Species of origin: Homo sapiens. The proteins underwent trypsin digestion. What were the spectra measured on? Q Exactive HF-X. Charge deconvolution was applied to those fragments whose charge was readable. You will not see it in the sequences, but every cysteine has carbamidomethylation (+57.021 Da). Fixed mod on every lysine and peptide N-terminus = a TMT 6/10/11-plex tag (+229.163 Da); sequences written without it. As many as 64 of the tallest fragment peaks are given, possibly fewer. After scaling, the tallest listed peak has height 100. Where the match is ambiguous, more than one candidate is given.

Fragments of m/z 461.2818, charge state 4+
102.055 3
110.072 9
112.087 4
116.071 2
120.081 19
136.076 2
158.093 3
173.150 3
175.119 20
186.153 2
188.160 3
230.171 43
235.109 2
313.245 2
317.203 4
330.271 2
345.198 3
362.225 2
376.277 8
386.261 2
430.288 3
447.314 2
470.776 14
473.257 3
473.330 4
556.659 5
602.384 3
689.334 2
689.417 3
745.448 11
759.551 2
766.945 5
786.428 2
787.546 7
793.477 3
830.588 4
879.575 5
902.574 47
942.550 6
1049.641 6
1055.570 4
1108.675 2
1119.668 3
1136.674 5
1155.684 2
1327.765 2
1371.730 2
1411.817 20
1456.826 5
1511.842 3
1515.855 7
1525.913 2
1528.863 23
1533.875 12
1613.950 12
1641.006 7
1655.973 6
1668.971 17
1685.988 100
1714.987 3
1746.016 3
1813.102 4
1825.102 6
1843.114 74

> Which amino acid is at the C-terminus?
It is arginine (R).

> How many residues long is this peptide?
The peptide has 10 residues.

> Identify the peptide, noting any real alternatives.
SLKDFSSSKR - 0.99

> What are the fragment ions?
175.12 = y1, 793.48 = y5, 470.78 = y6++, 1055.57 = y7, 1525.91 = y9, 317.20 = b1, 430.29 = b2, 787.55 = b3, 902.57 = b4, 1049.64 = b5, 1136.67 = b6, 158.09 = y1-NH3, 602.38 = y3-NH3, 689.42 = y4-NH3, 759.55 = a3, 1108.68 = a6, 112.09 = R-NH3 immonium, 120.08 = F immonium, 230.17 = tag ion